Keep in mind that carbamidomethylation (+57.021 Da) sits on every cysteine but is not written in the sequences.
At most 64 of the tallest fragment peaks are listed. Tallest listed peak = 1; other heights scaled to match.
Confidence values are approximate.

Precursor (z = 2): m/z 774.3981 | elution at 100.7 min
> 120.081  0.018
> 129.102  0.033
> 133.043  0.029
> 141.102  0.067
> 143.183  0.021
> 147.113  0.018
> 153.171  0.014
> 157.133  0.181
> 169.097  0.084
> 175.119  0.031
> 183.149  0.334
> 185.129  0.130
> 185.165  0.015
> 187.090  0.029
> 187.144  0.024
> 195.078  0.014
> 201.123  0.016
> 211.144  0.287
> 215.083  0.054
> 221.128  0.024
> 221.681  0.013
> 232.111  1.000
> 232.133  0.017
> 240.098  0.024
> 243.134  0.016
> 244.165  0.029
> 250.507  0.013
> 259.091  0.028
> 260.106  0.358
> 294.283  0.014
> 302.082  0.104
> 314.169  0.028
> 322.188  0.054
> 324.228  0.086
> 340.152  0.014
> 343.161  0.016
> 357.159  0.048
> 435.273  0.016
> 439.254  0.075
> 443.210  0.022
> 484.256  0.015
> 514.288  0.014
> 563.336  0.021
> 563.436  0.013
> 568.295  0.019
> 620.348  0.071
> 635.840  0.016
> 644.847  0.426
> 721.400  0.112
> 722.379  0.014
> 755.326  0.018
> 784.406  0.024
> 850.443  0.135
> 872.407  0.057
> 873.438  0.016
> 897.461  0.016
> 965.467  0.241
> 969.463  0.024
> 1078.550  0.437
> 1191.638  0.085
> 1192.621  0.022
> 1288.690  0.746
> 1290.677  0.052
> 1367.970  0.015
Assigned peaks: 175.119: y1, 322.188: y2, 435.273: y3, 563.336: y4, 620.348: y5, 721.400: y6, 850.443: y7, 965.467: y8, 1078.550: y9, 1191.638: y10, 1288.690: y11, 644.847: y11^2, 260.106: b2, 357.159: b3, 635.840: y11-18^2, 133.043: a1, 232.111: a2, 183.149: internal PI-28, 211.144: internal PI, 324.228: internal PIL, 439.254: internal PILD, 568.295: internal PILDE, 120.081: imm. F
Best candidate: CVPILDETGQIFR
Certainty: 0.99
Mods: only the fixed ones; Calculated mass: 1546.7814 Da; Precursor mass error: +0.2 ppm; Share of listed intensity explained: 77%; Bond coverage: 11 of 12; Neutral mass: 1546.782 Da; Order not shown by the fragments: C1-V2

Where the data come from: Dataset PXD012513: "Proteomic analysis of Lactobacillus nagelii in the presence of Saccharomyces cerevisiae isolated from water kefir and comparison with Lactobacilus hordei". Protein digestion was performed with trypsin. Measured on Q Exactive HF (HCD).